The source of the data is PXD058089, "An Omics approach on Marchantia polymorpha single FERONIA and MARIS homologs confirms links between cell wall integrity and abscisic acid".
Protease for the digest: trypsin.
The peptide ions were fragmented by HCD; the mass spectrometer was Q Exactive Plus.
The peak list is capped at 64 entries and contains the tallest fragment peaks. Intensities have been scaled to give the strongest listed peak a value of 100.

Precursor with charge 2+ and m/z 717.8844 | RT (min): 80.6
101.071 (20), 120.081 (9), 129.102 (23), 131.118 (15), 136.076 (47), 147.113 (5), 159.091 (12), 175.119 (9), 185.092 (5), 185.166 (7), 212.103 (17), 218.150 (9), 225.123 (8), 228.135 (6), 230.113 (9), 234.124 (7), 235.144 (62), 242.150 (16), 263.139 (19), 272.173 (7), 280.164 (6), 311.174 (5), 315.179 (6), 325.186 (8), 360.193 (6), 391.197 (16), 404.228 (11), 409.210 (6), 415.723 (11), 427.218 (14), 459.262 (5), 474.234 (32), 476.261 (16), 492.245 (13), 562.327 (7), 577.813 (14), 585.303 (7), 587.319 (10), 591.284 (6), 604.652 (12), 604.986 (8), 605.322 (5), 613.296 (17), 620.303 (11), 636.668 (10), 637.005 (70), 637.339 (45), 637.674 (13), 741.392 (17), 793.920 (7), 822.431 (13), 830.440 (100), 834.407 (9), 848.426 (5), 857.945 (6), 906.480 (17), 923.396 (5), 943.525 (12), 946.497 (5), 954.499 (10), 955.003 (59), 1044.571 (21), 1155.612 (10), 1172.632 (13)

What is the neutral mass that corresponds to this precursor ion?
The expression (m/z − 1.00728) × 2 evaluates to 1433.754 Da.

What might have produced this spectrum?
YVQTIPLSEWKA (prob. 99%)

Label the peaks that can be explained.
101.071 immonium Q, 136.076 immonium Y, 159.091 immonium W, 212.103 internal QT-H2O, 218.150 y_2+, 228.135 internal VQ, 230.113 internal QT, 235.144 a_2+, 263.139 b_2+, 315.179 internal WK, 391.197 b_3+, 404.228 y_3+, 415.723 y_7++, 427.218 internal PLSE, 474.234 b_4-H2O+, 492.245 b_4+, 577.813 y_10-H2O++, 587.319 b_5-H2O+, 613.296 internal PLSEW, 620.303 y_5+, 741.392 internal PLSEWK, 830.440 y_7+, 943.525 y_8+, 1044.571 y_9+, 1155.612 y_10-NH3+, 1172.632 y_10+

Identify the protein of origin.
NADP-dependent oxidoreductase domain-containing protein (AXG93_4905s1160, A0A176VKX2), residues 336 to 347.

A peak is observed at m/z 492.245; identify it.
m/z 492.245 is assigned as b_4+, that is, the first 4 residues (YVQT), charge 1+.

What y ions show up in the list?
y2, y3, y5, y7, y8, y9 and y10.

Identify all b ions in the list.
b2, b3 and b4.